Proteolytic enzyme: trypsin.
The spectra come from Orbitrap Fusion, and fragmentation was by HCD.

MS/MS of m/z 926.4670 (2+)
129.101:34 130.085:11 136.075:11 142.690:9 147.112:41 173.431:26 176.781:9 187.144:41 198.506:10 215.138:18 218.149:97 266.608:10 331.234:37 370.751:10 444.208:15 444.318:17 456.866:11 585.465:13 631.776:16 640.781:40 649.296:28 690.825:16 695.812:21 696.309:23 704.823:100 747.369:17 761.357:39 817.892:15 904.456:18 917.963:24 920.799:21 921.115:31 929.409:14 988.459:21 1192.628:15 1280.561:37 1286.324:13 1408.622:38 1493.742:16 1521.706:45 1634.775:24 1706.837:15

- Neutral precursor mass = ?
  Taking the proton mass 1.00728 off the m/z and then multiplying by 2 gives 1850.919 Da.

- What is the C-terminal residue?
  K (lysine).

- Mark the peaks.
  {"704.823": "b11++", "218.149": "y2+", "1521.706": "b12+", "187.144": "a2+", "147.112": "y1+", "640.781": "b10++", "761.357": "b12++", "1408.622": "b11+", "331.234": "y3+", "1280.561": "b10+", "129.101": "y1-H2O+", "917.963": "precursor-NH3++", "1634.775": "b13+", "696.309": "b11-NH3++", "988.459": "b8+", "695.812": "b11-H2O++", "215.138": "b2+", "444.318": "y4+", "631.776": "b10-H2O++", "444.208": "b4+", "817.892": "b13++", "130.085": "y1-NH3+", "136.075": "Imm-Y"}

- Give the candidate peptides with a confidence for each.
  TLNDMRQEYEQLIAK
Estimated confidence: near certain

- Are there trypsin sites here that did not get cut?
  Cleavage was missed after R6, for a total of 1.

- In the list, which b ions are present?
  b2, b4, b8, b10, b11, b12 and b13.

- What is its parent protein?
  Keratin, type I cytoskeletal 9 (KRT9, P35527), residues 322 to 336.

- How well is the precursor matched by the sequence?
  The m/z should be 926.4671 in theory, so the error is -0.1 ppm.